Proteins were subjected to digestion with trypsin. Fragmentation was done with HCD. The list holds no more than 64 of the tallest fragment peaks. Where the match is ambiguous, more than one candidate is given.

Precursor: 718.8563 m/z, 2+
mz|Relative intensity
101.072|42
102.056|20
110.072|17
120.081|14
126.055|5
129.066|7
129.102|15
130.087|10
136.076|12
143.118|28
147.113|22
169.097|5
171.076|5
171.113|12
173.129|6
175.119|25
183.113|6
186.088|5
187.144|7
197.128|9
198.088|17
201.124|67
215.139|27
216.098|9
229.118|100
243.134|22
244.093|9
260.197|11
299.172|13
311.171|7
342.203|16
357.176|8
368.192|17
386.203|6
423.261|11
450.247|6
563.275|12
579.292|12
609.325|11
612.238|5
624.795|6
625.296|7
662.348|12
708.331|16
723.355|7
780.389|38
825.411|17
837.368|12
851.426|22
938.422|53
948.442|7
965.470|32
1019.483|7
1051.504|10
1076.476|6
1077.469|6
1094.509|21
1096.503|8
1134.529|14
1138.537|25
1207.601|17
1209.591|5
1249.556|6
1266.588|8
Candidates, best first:
#1 AVQSITEEEFQR (confidence 0.99)
PTMs: none
Molecular formula: C61H97N17O23
Monoisotopic mass: 1435.6943 Da
Mass error: +2.6 ppm
Bond coverage: 10 of 11
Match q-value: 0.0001
Precursor neutral mass: 1435.698 Da
Peaks accounted for:
101.072  immonium Q
102.056  immonium E
120.081  immonium F
143.118  a2+
171.113  b2+
175.119  y1+
299.172  b3+
368.192  b4-H2O+
386.203  b4+
450.247  y3+
579.292  y4+
624.795  y10-H2O++
625.296  y10-H2O++ M+1
708.331  y5+
837.368  y6+
938.422  y7+
1051.504  y8+
1134.529  b10+
1138.537  y9+
1249.556  y10-NH3+
1266.588  y10+